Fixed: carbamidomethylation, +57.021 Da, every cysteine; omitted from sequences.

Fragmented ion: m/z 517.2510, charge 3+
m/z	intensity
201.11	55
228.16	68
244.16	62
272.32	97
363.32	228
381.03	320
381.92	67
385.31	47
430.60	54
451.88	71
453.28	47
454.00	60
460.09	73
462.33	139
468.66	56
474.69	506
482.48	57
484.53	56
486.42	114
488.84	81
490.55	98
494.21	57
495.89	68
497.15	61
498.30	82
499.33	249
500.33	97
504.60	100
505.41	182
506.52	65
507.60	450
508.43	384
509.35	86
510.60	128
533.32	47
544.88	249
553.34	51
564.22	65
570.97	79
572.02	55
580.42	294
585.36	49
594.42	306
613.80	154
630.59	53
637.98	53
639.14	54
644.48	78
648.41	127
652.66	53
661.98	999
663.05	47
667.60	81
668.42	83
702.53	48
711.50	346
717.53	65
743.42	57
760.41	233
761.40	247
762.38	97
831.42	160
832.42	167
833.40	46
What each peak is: 363.32 = y3 +STR, 462.33 = y4 +V, 533.32 = y5 +A, 648.41 = y6 +D, 486.42 = y9²⁺ +HVS, 580.42 = y11²⁺ +MG, 661.98 = y12²⁺ +Y, 711.50 = y13²⁺ +V, 474.69 = y13³⁺, 228.16 = b3 +GAV, 451.88 = b9²⁺, 544.88 = b11²⁺ +DA, 594.42 = b12²⁺ +V, 637.98 = b13²⁺ +S
Ranking:
  GAVYMGHVSDAVSTR	99%
Modifications: none | Elemental formula: C65H104N20O22S | Backbone bonds with an ion: 9 of 14 | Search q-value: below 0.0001 | Neutral mass: 1548.731 Da

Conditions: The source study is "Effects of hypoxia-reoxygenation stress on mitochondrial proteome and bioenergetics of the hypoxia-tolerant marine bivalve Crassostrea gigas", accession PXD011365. The sample is from Magallana gigas. Experimental condition: material: gill mitochondria; extract: phosphoprotein-enriched mitochondrial proteins. Peptides were produced with trypsin as the protease. Fragment tolerance: 0.5 m/z.